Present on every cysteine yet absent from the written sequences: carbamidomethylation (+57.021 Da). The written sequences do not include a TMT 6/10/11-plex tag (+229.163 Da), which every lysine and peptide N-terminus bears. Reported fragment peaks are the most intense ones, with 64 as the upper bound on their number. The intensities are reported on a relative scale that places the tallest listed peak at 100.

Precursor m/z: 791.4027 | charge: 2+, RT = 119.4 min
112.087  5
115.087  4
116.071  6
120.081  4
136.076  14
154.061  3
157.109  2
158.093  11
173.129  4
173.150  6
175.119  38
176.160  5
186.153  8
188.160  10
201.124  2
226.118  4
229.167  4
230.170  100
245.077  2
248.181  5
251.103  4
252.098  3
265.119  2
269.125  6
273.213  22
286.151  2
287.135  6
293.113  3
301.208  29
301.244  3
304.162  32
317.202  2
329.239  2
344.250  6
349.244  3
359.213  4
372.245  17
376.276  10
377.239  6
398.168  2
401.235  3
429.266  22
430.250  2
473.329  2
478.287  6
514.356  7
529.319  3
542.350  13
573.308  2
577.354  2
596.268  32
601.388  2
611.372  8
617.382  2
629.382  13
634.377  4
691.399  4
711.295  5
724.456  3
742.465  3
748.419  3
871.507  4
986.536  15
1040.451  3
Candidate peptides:
1) AAGLSLEDYEER 0.99
PTMs: only the fixed ones; Theoretical neutral mass: 1580.7885 Da; Bonds covered: 10 of 11; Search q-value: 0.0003; From protein: Uncharacterized protein (EMIHUDRAFT_350670, R1DLI5); Neutral mass: 1580.791 Da; Residues whose order the peaks leave open: Y9-E10
Assigned peaks:
- 230.17: whole tag
- 175.12: y1
- 304.16: y2
- 596.27: y4
- 301.21: b1
- 429.27: b3
- 273.21: a1
- 372.25: b2
- 986.54: b8
- 136.08: Imm-Y
- 542.35: b4
- 629.38: b5
- 158.09: y1-NH3
- 611.37: b5-H2O
- 514.36: a4
- 344.25: a2
- 287.14: y2-NH3
- 711.30: y5
- 112.09: Imm-R-NH3
- 173.13: int(LS-CO)
- 871.51: b7
- 742.47: b6
- 293.11: int(YE)
- 724.46: b6-H2O
- 1040.45: y8
- 157.11: y1-H2O
- 265.12: int(YE-CO)
- 201.12: int(LS)
- 286.15: y2-H2O
- 601.39: a5
- 245.08: int(ED)

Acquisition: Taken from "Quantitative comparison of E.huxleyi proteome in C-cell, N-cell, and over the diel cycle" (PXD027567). The sample was taken from Emiliania huxleyi. Cells sonicated in SDS buffer, FASP/on-filter tryptic digest, TMT labelling, C18 desalting; nanoLC (EASY-nLC 1000, C18, 4 h gradient) on Q Exactive HF. Digestion: trypsin. MS instrument: Q Exactive HF | fragmentation: HCD.